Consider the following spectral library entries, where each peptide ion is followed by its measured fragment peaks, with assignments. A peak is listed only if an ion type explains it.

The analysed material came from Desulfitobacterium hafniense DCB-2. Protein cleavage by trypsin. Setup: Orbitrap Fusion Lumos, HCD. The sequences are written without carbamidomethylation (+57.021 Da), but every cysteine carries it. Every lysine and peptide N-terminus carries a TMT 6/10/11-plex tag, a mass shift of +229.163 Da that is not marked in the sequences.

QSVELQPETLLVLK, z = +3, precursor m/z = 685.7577
- 1241.663 [2] b9
- 1223.653 [6] b9-18
- 1141.745 [6] y8
- 1140.616 [3] b8
- 1044.693 [1] y7
- 915.649 [7] y6
- 914.519 [100] b6
- 896.509 [2] b6-18
- 886.525 [11] a6
- 814.601 [6] y5
- 786.460 [35] b5
- 768.450 [1] b5-18
- 758.465 [4] a5
- 701.516 [25] y4
- 673.376 [67] b4
- 645.381 [6] a4
- 588.432 [42] y3
- 554.322 [2] internal PETLL
- 544.333 [15] b3
- 526.325 [4] b3-18
- 516.338 [4] a3
- 489.363 [56] y2
- 445.264 [10] b2
- 441.237 [4] internal PETL
- 427.253 [2] b2-18
- 417.269 [1] a2
- 376.278 [40] y1
- 358.231 [6] b1
- 330.236 [2] a1
- 328.225 [2] internal TLL
- 328.152 [20] internal PET
- 310.141 [45] internal PET-18
- 242.151 [3] internal LQ
- 231.099 [1] internal ET
- 230.171 [11] intact tag
- 227.177 [2] internal LL
- 227.104 [18] internal PE
- 215.140 [4] internal TL
- 213.088 [2] internal ET-18
- 209.093 [2] internal PE-18
- 199.182 [1] internal LL-28
- 199.109 [8] internal PE-28
- 197.129 [2] internal TL-18
- 187.145 [3] internal TL-28
- 102.055 [1] imm(E)
- 101.071 [2] imm(Q)
P(correct): 99%

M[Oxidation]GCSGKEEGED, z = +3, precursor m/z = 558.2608
- 705.845 [13] b9^2
- 677.334 [21] b8^2
- 617.294 [7] b4-64
- 613.313 [54] b7^2 M+1
- 612.813 [38] b7^2
- 594.261 [23] b3
- 566.266 [8] a3
- 548.792 [52] b6^2 M+1
- 548.291 [45] b6^2
- 530.262 [17] b3-64
- 434.229 [54] b2
- 377.208 [29] b1
- 370.231 [18] b2-64
- 320.110 [7] y3
- 302.100 [16] y3-18
- 245.078 [73] y2-18
- 230.171 [100] intact tag
- 134.045 [62] y1
- 133.044 [10] imm(C(cam))
- 116.035 [7] y1-18
- 102.055 [49] imm(E)
P(correct): 99%

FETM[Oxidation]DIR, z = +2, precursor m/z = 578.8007
- 869.393 [4] b5
- 805.396 [54] b5-64
- 716.360 [2] y6-64
- 690.372 [4] b4-64
- 607.332 [8] b3
- 589.321 [2] b3-18
- 587.315 [3] y5-64
- 546.801 [25] precursor-64^2
- 506.285 [10] b2
- 478.290 [4] a2
- 403.232 [1] y3
- 377.241 [8] b1
- 349.246 [8] a1
- 288.204 [100] y2
- 271.178 [5] y2-17
- 270.193 [1] y2-18
- 230.171 [23] intact tag
- 175.120 [29] y1
- 158.093 [6] y1-17
- 120.081 [4] imm(F)
- 112.087 [1] imm(R-17)
- 102.055 [2] imm(E)
P(correct): 99%

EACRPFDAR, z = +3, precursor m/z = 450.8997
- 975.450 [3] y8-17
- 904.414 [2] y7-17
- 744.382 [2] y6-17
- 729.359 [10] b4-17
- 605.307 [28] y5
- 590.284 [8] b3
- 588.279 [3] y5-17
- 562.288 [5] a3
- 561.264 [2] internal CRPF
- 553.271 [33] b7^2
- 508.254 [7] y4
- 496.742 [3] y8^2
- 495.758 [3] b6^2
- 491.227 [1] y4-17
- 431.194 [1] internal PFDA
- 430.252 [18] b2
- 422.223 [1] b5^2
- 413.710 [2] b5-17^2
- 402.257 [4] a2
- 388.178 [1] internal ACR
- 373.697 [10] b4^2
- 361.185 [5] y3
- 360.157 [8] internal PFD
- 359.215 [14] b1
- 344.158 [2] y3-17
- 331.220 [4] a1
- 303.157 [3] y5^2
- 263.104 [1] internal FD
- 246.157 [100] y2
- 245.130 [2] internal PF
- 232.076 [2] internal AC
- 230.171 [7] intact tag
- 229.131 [9] y2-17
- 228.147 [1] y2-18
- 217.135 [6] internal PF-28
- 175.120 [21] y1
- 158.093 [9] y1-17
- 157.109 [2] y1-18
- 133.044 [6] imm(C(cam))
- 120.081 [1] imm(F)
- 112.087 [7] imm(R-17)
- 102.055 [2] imm(E)
P(correct): 99%

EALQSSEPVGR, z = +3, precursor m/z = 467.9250
- 859.430 [1] y8
- 845.461 [2] b6
- 842.405 [3] y8-17
- 827.449 [5] b6-18
- 817.465 [1] a6
- 758.428 [4] b5
- 740.417 [7] b5-18
- 731.371 [27] y7
- 730.433 [2] a5
- 713.360 [2] y7-18
- 671.396 [19] b4
- 644.339 [14] y6
- 643.400 [4] a4
- 626.328 [1] y6-18
- 557.307 [10] y5
- 543.337 [72] b3
- 539.296 [8] y5-18
- 515.342 [15] a3
- 430.252 [100] b2
- 428.263 [85] y4
- 411.237 [11] y4-17
- 410.253 [5] y4-18
- 402.257 [16] a2
- 359.215 [27] b1
- 331.222 [2] a1
- 331.210 [11] y3
- 314.184 [4] y3-17
- 254.151 [2] internal PVG
- 232.141 [13] y2
- 230.171 [10] intact tag
- 217.083 [3] internal SE
- 215.115 [6] y2-17
- 214.635 [11] y4^2
- 199.072 [6] internal SE-18
- 197.129 [8] internal PV
- 189.088 [2] internal SE-28
- 175.120 [15] y1
- 175.072 [2] internal SS
- 169.134 [17] internal PV-28
- 158.093 [6] y1-17
- 157.061 [3] internal SS-18
- 147.077 [1] internal SS-28
- 112.087 [2] imm(R-17)
- 102.055 [6] imm(E)
- 101.071 [11] imm(Q)
P(correct): 99%